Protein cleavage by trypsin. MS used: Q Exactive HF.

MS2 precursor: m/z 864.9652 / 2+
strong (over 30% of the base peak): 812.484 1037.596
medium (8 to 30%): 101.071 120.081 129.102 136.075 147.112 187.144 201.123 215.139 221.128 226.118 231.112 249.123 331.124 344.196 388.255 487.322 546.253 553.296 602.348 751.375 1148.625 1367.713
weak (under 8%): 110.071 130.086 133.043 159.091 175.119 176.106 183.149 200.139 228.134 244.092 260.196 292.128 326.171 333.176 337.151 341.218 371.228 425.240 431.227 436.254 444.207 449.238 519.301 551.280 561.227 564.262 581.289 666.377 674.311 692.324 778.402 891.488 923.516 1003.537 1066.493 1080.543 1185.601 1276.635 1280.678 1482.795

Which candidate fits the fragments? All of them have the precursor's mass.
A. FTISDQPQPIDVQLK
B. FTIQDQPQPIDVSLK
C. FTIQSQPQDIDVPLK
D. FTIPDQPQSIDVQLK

(A)

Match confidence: 0.99
Peak assignments: 101.07 -> imm Q; 120.08 -> imm F; 129.10 -> y1-H2O; 130.09 -> y1-NH3; 147.11 -> y1; 187.14 -> int TI-CO; 200.14 -> int VQ-CO; 201.12 -> int IS; 215.14 -> int TI; 221.13 -> a2; 226.12 -> int QP; 228.13 -> int VQ; 231.11 -> b2-H2O; 244.09 -> int DQ; 249.12 -> b2; 260.20 -> y2; 326.17 -> int PID; 331.12 -> int SDQ; 341.22 -> int VQL; 344.20 -> b3-H2O; 371.23 -> y3-NH3; 388.26 -> y3; 425.24 -> int PIDV; 431.23 -> b4-H2O; 436.25 -> int PQPI; 444.21 -> int ISDQ; 449.24 -> b4; 487.32 -> y4; 519.30 -> y9++; 546.25 -> b5-H2O; 551.28 -> int PQPID; 553.30 -> int PIDVQ; 564.26 -> b5; 602.35 -> y5; 666.38 -> int PIDVQL; 674.31 -> b6-H2O; 692.32 -> b6; 812.48 -> y7; 923.52 -> y8-NH3; 1037.60 -> y9; 1148.63 -> y10-NH3; 1280.68 -> y11; 1367.71 -> y12